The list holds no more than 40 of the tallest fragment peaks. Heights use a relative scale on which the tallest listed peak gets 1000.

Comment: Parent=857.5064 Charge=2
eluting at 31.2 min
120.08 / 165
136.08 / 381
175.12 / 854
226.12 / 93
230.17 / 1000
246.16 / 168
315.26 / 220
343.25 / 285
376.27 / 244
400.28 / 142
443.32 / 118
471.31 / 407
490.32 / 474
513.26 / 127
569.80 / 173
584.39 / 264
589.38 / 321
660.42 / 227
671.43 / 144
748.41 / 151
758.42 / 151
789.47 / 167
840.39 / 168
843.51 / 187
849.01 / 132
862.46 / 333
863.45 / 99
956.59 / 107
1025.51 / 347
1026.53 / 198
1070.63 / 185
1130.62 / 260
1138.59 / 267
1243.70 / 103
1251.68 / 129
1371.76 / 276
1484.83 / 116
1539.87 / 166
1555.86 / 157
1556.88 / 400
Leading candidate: [+229.1629]-LGAISTALGGLAGIDR, probability 0.99
Calculated monoisotopic mass: 1712.9988 Da
Precursor error: -0.3 ppm
Bonds covered: 9 of 15
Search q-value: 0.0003
Precursor neutral mass: 1712.998 Da
Identified fragments: 175.12: y1; 230.17: tag ion; 315.26: a1; 343.25: b1; 400.28: b2; 443.32: a3; 471.31: b3; 584.39: b4; 671.43: b5; 758.42: y8; 843.51: b7; 849.01: p-NH3^2; 956.59: b8; 1070.63: b10; 1130.62: y12; 1243.70: y13; 1371.76: y15; 1539.87: b15

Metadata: The sample comes from Qipengyuania flava. Sample conditions: strain: 21-3; genome: CP032228; material: cells; genotype: wild type; medium: 2216E marine broth in artificial seawater. Cleavage enzyme: trypsin. Setup: Q Exactive Plus, HCD.